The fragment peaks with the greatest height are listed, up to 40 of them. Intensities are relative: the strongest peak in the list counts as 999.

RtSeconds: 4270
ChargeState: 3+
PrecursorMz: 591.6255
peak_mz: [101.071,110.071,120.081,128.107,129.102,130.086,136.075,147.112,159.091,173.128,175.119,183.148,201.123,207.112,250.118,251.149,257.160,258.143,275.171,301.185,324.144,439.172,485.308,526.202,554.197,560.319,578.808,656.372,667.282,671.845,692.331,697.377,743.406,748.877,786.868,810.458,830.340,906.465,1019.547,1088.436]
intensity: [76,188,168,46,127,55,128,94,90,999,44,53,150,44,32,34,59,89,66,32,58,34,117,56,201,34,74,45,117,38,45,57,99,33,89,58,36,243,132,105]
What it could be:
1) SLDDWHIYSGNPIQK 99%
Calculated mass: 1771.8529 Da
Bonds covered: 10 of 14
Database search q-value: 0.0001
Protein match: Acetyltransferase RfbO, CysE/LacA/LpxA/NodL family (VC_0252, H9L4Q4)
Stretches of unproven order: S1-L2, G10-N11, P12-I13
Fragment assignments:
  101.071 imm Q
  110.071 imm H
  129.102 y1-H2O
  130.086 y1-NH3
  136.075 imm Y
  147.112 y1
  159.091 imm W
  173.128 a2
  201.123 b2
  251.149 int(HI)
  257.160 y2-H2O
  258.143 y2-NH3
  275.171 y2
  324.144 int(WH)
  439.172 int(DWH)
  485.308 y4
  554.197 int(DDWH)
  578.808 y10++
  656.372 y6
  671.845 y11++
  743.406 y7
  786.868 y13++
  906.465 y8
  1019.547 y9

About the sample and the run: Species sampled: Vibrio cholerae O1 biovar El Tor str. N16961. Co-immunoprecipitation proteomics to identify proteins binding the small protein VcdP in Vibrio cholerae. Wild-type cells carrying an empty vector control or a SPA-tagged VcdP over-expression plasmid were pulled down with anti-FLAG antibody, in three replicates each. Sample conditions: material: cell lysate immunoprecipitate; genotype: wild type with SPA-tagged vcdP over-expression plasmid; treatment: anti-FLAG pull-down; medium: LB; time: mid-log phase. The protease here was trypsin. The instrument in this experiment was Q Exactive Plus; ions were fragmented by HCD.